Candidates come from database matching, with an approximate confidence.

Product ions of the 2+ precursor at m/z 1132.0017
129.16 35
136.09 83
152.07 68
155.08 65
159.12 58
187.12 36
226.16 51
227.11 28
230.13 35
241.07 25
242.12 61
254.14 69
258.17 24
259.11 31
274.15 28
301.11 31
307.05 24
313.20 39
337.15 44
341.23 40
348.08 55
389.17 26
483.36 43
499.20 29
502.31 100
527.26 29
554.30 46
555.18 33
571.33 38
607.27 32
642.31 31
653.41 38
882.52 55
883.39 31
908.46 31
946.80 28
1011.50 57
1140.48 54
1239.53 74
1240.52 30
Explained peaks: 502.31 = y4; 187.12 = b2 +SV; 274.15 = b3 +S; 527.26 = b6 +PGV; 129.16 = y1-H2O; 258.17 = y2-H2O; 571.33 = y5-H3PO4; 642.31 = y6-H3PO4; 882.52 = y8-H3PO4; 1011.50 = y9-H3PO4; 1140.48 = y10-H3PO4; 1239.53 = y11-H3PO4; 908.46 = b10-H2O; 159.12 = a2; 499.20 = a6; 946.80 = y17++ or y18-H3PO4++; 883.39 = y8-H3PO4 isotope; 1240.52 = y11-H3PO4 isotope
Rank 1: SVSPGVTQAVVEEHCAS[Phospho]PEEK
Confidence: 99%
Elemental formula: C91H148N25O38PS
Theoretical neutral mass: 2261.9875 Da
Cleavages seen: 4 of 20
Order not fixed by the main ion series: S1-V2, P4-V6, T7-S17, P18-K21

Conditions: Organism: Mus musculus. Spectra from Orbitrap Fusion Lumos. Fragments were measured at unit resolution, so match them within 0.5 m/z.